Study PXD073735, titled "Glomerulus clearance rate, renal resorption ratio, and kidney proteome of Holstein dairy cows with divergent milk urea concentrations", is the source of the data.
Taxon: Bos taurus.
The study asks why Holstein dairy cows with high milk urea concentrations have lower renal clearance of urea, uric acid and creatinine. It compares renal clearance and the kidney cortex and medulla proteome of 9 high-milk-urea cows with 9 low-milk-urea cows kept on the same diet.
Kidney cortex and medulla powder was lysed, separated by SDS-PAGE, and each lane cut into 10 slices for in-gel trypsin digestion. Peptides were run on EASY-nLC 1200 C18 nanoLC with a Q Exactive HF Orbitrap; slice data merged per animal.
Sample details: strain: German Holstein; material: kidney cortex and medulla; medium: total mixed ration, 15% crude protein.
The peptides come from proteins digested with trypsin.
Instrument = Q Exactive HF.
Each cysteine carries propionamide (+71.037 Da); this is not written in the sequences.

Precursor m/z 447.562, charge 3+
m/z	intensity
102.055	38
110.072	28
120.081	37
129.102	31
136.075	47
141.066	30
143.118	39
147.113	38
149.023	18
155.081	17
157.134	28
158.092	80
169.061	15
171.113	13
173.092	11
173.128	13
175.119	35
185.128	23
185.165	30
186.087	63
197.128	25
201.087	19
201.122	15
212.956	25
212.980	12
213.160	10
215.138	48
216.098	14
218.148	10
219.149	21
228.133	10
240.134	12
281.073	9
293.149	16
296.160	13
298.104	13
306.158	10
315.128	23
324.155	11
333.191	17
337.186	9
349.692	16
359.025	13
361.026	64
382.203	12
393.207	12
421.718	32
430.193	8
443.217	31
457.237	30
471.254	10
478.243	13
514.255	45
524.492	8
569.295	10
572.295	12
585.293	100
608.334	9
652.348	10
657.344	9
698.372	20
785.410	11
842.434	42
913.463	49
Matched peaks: 102.055 immonium E, 110.072 immonium H, 157.134 int(IA-CO), 158.092 a2, 169.061 b2-NH3, 173.092 int(AE-CO), 173.128 int(SI-CO), 175.119 y1, 185.128 int(IA), 186.087 b2, 201.087 int(AE), 201.122 int(SI), 216.098 int(AGS), 293.149 y5++, 298.104 b3-NH3, 306.158 y2, 315.128 b3, 349.692 y6++, 393.207 y7++, 421.718 y8++, 443.217 y3, 457.237 y9++, 514.255 y4, 569.295 y11-H2O++, 585.293 y5, 698.372 y6, 785.410 y7, 842.434 y8, 913.463 y9
Proposed peptides:
1. NAEIAGSIAAHMR | 0.99
Molecular formula: C55H93N19O18S
Monoisotopic mass: 1339.6667 Da
Share of listed intensity explained: 54%
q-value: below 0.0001
Protein match: Protein SCO1 homolog, mitochondrial (SCO1, A1A4J8)
Taxon: Bos taurus
Order not shown by the fragments: N1-A2